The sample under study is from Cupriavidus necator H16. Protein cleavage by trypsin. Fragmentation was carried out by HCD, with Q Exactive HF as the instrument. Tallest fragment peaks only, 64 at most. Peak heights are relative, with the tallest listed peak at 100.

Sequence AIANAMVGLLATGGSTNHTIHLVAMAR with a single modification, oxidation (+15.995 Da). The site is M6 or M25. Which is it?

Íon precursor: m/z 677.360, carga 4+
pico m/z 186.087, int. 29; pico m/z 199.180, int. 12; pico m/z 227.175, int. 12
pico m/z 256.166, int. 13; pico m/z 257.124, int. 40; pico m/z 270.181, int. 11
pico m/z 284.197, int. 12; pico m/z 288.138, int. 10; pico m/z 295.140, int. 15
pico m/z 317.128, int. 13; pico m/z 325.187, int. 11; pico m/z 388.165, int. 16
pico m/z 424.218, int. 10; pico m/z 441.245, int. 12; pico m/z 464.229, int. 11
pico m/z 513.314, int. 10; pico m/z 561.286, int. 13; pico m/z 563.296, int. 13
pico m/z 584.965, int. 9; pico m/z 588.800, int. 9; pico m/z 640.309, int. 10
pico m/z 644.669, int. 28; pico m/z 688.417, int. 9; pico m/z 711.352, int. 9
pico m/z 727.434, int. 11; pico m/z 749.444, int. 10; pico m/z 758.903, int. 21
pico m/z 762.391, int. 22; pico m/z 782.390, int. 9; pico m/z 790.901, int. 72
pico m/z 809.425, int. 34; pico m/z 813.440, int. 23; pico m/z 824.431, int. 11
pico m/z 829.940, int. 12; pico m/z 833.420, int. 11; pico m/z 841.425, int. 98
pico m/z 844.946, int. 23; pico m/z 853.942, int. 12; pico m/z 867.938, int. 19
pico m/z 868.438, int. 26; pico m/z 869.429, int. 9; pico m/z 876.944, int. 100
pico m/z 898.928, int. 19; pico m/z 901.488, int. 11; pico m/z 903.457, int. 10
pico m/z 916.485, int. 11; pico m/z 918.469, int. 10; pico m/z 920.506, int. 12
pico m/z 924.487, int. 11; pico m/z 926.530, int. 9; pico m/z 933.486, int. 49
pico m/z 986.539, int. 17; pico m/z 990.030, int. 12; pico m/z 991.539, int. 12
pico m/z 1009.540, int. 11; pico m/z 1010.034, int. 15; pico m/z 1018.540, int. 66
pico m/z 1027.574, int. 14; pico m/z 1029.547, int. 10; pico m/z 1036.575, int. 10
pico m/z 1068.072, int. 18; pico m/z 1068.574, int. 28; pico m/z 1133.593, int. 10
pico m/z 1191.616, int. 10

The residue carrying it is M25: AIANAMVGLLATGGSTNHTIHLVAM[Oxidation]AR. It is M25, and not M6, that fits y15++ at 790.901, y17++ at 876.944 and y20++ at 1018.540.

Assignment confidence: 0.99
Peaks accounted for: 186.087 is int. AN, 199.180 is int. LL-CO, 227.175 is int. LL, 256.166 is b3+, 257.124 is int. ANA, 270.181 is int. VGL, 284.197 is int. GLL, 288.138 is int. MVG, 317.128 is int. NAM, 388.165 is int. ANAM, 424.218 is b5-NH3+, 441.245 is b5+, 464.229 is y4+, 561.286 is y16+++, 563.296 is y5+, 584.965 is y17+++, 711.352 is b8-NH3+, 749.444 is y7-CH4SO+, 758.903 is y15-CH4SO++, 762.391 is y14++, 782.390 is y15-NH3++, 790.901 is y15++, 809.425 is y16-CH4SO++, 813.440 is y7+, 824.431 is b9-NH3+, 841.425 is y16++, 844.946 is y17-CH4SO++, 867.938 is y17-H2O++, 868.438 is y17-NH3++, 876.944 is y17++, 901.488 is y18-CH4SO++, 924.487 is y18-H2O++, 926.530 is y8+, 933.486 is y18++, 986.539 is y20-CH4SO++, 990.030 is y19++, 1009.540 is y20-H2O++, 1010.034 is y20-NH3++, 1018.540 is y20++, 1027.574 is y9+, 1068.072 is y21++, 1068.574 is y21++ iso1, 1133.593 is y22++